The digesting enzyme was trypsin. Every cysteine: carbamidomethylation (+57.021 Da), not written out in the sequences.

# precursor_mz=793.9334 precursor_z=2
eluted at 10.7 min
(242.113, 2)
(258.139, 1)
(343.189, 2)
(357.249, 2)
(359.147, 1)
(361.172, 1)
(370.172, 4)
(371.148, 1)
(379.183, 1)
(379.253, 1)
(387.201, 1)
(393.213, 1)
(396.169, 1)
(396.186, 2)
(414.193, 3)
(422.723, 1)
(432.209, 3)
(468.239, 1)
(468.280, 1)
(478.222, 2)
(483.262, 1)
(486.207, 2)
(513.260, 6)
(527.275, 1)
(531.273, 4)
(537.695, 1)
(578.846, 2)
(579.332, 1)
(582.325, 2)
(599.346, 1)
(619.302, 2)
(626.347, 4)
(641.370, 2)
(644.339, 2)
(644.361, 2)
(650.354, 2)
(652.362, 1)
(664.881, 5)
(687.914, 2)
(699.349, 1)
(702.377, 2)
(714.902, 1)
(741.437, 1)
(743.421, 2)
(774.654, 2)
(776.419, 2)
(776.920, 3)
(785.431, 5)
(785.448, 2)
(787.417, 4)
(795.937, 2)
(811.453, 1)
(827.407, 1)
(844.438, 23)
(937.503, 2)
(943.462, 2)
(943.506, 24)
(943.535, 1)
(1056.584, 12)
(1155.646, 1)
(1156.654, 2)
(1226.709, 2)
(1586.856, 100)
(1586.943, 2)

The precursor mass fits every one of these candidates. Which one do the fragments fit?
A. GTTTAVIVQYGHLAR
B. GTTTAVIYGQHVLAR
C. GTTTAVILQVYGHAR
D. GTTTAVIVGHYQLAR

D, namely GTTTAVIVGHYQLAR. The b and y ion matches total 12 for A, 9 for B, 10 for C and 15 for D.

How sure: almost certain
Ions assigned:
m/z 650.354: y5
m/z 787.417: y6
m/z 844.438: y7
m/z 422.723: y7²⁺
m/z 943.506: y8
m/z 1056.584: y9
m/z 1155.646: y10
m/z 1226.709: y11
m/z 714.902: y13²⁺
m/z 361.172: b4
m/z 432.209: b5
m/z 531.273: b6
m/z 644.361: b7
m/z 743.421: b8
m/z 937.503: b10
m/z 827.407: y7-NH3
m/z 242.113: b3-H2O
m/z 414.193: b5-H2O
m/z 513.260: b6-H2O
m/z 626.347: b7-H2O
m/z 785.431: parent-NH3²⁺
m/z 1586.856: parent
m/z 486.207: int GHYQ